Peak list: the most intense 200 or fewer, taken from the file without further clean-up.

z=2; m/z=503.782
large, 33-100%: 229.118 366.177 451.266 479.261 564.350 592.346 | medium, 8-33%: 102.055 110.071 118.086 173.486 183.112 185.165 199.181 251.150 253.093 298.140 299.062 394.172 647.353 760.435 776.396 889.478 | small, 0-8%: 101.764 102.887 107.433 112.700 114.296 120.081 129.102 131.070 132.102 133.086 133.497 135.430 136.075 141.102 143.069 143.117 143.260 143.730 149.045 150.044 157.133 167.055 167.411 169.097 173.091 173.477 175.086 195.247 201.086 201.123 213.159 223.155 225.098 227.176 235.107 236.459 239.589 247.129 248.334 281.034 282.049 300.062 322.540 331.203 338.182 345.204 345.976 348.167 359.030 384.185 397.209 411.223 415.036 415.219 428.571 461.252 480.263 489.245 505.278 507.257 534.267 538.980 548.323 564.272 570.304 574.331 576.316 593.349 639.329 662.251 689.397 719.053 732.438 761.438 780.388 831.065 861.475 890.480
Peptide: ILDHLPAEV (99%)
Elemental formula: C46H75N11O14
Calculated mass: 1005.5495 Da
Intensity explained: 71%
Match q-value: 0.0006
Explained peaks: 102.06 -> immonium E | 110.07 -> immonium H | 118.09 -> y1 | 141.10 -> internal PA-CO | 169.10 -> internal PA | 173.09 -> internal AE-CO | 199.18 -> a2 | 201.09 -> internal AE | 223.16 -> internal HL-CO | 225.10 -> internal DH-CO | 227.18 -> b2 | 229.12 -> y2-H2O | 247.13 -> y2 | 251.15 -> internal HL | 253.09 -> internal DH | 298.14 -> internal PAE | 345.20 -> b6++ | 366.18 -> internal LDH | 397.21 -> y4-H2O | 411.22 -> internal LPAE | 415.22 -> y4 | 451.27 -> a4 | 461.25 -> b4-H2O | 479.26 -> b4 | 480.26 -> b4 M+1 | 564.35 -> a5 | 574.33 -> b5-H2O | 592.35 -> b5 | 593.35 -> b5 M+1 | 647.35 -> y6-H2O | 689.40 -> b6 | 732.44 -> a7 | 760.44 -> b7 | 761.44 -> b7 M+1 | 780.39 -> y7 | 889.48 -> b8 | 890.48 -> b8 M+1

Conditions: Sample: Homo sapiens. Sample conditions: run type: fraction series; strain: SK-N-MC expressing HLA-A*02:01; material: cells; health: Ewing sarcoma; treatment: untreated; extract: HLA class I peptides (bb7.2 immunoprecipitation); fraction: 10. Enzyme: none (no digestion step). Spectrometer: Orbitrap Fusion.